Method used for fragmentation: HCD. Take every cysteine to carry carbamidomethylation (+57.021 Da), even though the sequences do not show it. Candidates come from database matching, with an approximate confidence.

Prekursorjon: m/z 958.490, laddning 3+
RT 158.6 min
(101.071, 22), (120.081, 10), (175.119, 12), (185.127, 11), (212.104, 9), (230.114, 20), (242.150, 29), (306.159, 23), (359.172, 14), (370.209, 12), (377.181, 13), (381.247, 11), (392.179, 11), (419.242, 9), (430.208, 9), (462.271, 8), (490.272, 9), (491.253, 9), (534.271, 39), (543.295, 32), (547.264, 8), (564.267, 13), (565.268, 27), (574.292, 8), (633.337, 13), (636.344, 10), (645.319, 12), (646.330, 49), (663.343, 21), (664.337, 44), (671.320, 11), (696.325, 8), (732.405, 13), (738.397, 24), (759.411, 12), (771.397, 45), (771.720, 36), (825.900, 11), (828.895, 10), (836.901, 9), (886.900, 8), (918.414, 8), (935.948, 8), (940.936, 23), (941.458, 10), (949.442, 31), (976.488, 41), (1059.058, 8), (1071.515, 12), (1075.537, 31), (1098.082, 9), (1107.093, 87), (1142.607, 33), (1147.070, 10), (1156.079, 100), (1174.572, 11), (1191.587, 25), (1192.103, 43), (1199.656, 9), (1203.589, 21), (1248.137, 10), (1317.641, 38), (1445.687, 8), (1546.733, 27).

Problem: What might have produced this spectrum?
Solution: [Carbamyl]-TAATGSNRRLQQTQNQVDEVVDIMR
Est. probability: 0.90

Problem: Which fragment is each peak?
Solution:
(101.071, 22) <imm(Q)>, (120.081, 10) <unknown>, (175.119, 12) <y1+>, (185.127, 11) <unknown>, (212.104, 9) <ATG-H2O internal>, (230.114, 20) <ATG internal>, (242.150, 29) <unknown>, (306.159, 23) <y2+>, (359.172, 14) <unknown>, (370.209, 12) <LQQ internal>, (377.181, 13) <unknown>, (381.247, 11) <unknown>, (392.179, 11) <unknown>, (419.242, 9) <y3+>, (430.208, 9) <unknown>, (462.271, 8) <unknown>, (490.272, 9) <unknown>, (491.253, 9) <unknown>, (534.271, 39) <y4+>, (543.295, 32) <unknown>, (547.264, 8) <unknown>, (564.267, 13) <unknown>, (565.268, 27) <unknown>, (574.292, 8) <unknown>, (633.337, 13) <y5+>, (636.344, 10) <unknown>, (645.319, 12) <unknown>, (646.330, 49) <unknown>, (663.343, 21) <unknown>, (664.337, 44) <b12++>, (671.320, 11) <unknown>, (696.325, 8) <unknown>, (732.405, 13) <y6+>, (738.397, 24) <unknown>, (759.411, 12) <unknown>, (771.397, 45) <unknown>, (771.720, 36) <unknown>, (825.900, 11) <unknown>, (828.895, 10) <y14-H2O++>, (836.901, 9) <unknown>, (886.900, 8) <unknown>, (918.414, 8) <unknown>, (935.948, 8) <unknown>, (940.936, 23) <unknown>, (941.458, 10) <b9-NH3+>, (949.442, 31) <unknown>, (976.488, 41) <y8+>, (1059.058, 8) <unknown>, (1071.515, 12) <b19++>, (1075.537, 31) <y9+>, (1098.082, 9) <unknown>, (1107.093, 87) <unknown>, (1142.607, 33) <unknown>, (1147.070, 10) <unknown>, (1156.079, 100) <unknown>, (1174.572, 11) <unknown>, (1191.587, 25) <unknown>, (1192.103, 43) <unknown>, (1199.656, 9) <unknown>, (1203.589, 21) <y10+>, (1248.137, 10) <unknown>, (1317.641, 38) <y11+>, (1445.687, 8) <y12+>, (1546.733, 27) <y13+>.

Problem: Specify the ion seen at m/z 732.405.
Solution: The ion observed at m/z 732.405 is y6+. It represents the last 6 residues (VVDIMR), charge 1+.

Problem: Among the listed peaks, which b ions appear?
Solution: b12 and b19.

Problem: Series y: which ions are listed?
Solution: y1, y2, y3, y4, y5, y6, y8, y9, y10, y11, y12 and y13.